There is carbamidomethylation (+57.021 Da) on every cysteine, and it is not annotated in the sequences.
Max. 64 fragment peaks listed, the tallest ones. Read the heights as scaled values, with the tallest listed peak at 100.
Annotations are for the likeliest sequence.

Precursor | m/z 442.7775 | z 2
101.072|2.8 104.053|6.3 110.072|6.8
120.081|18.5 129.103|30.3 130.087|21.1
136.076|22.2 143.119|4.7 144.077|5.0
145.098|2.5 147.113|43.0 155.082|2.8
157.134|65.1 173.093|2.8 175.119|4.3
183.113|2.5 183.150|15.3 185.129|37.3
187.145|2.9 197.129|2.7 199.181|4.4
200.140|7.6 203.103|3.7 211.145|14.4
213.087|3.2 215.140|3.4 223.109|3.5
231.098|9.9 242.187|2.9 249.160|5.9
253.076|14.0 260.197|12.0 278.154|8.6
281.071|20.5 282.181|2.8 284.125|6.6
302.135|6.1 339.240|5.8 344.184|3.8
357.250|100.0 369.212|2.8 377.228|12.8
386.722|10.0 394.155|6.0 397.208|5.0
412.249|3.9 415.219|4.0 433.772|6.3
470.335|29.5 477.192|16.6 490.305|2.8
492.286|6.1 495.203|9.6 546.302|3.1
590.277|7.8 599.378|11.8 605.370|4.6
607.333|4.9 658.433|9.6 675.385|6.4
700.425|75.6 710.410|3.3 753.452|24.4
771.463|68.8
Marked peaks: 129.103 y1-H2O, 130.087 y1-NH3, 145.098 internal AT-CO, 147.113 y1, 155.082 internal AT-H2O, 157.134 a2, 173.093 internal AT, 183.150 internal LP-CO, 185.129 b2, 203.103 internal TE-CO, 211.145 internal LP, 213.087 internal TE-H2O, 231.098 internal TE, 242.187 y2-H2O, 260.197 y2, 284.125 internal ATE-H2O, 302.135 internal ATE, 339.240 y3-H2O, 344.184 internal TEL, 357.250 y3, 377.228 y7-H2O(2+), 397.208 b4-H2O, 415.219 b4, 433.772 p-H2O(2+), 470.335 y4, 599.378 y5, 700.425 y6, 753.452 y7-H2O, 771.463 y7
Hits: {"IATELPLK": 0.99}
Chemical formula: C41H73N9O12
Share of listed intensity explained: 72%
Bond coverage: 7 of 7
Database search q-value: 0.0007
Source protein: Lysine--tRNA ligase (PF3D7_1350100, Q8IDJ8)
Protein positions: 305-312
Neutral mass: 883.540 Da
Order not shown by the fragments: none

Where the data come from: Species sampled: Plasmodium falciparum 3D7. Conditions of this sample: strain: 3D7; material: gametocytes; extract: acid-extracted histones, in-gel digest. Digestion enzyme: trypsin. The spectra were recorded on Q Exactive Plus.